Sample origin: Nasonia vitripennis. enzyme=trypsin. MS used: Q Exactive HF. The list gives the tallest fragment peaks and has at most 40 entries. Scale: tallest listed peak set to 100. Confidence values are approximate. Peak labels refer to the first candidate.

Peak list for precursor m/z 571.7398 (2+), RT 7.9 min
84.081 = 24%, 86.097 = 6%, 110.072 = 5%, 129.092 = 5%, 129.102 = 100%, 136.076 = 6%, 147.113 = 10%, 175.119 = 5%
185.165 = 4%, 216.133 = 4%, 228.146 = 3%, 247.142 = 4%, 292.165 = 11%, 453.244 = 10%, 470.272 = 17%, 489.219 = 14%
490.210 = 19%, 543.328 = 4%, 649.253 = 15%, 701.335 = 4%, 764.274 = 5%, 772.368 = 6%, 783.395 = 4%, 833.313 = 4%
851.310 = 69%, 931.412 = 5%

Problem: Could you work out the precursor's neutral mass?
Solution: 1141.465 Da = 2 × (m/z − 1.00728).

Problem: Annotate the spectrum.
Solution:
y1 175.119
y4 489.219
y5 649.253
y6 764.274
y7 851.310
y8²⁺ 490.210
b2 292.165
internal KS 216.133
immonium K-NH3 84.081
immonium Y 136.076

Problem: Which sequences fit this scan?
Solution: YKSDC[Carbamidomethyl]PGC[Carbamidomethyl]R
Match confidence: 99%
Lower-ranked matches: none in contention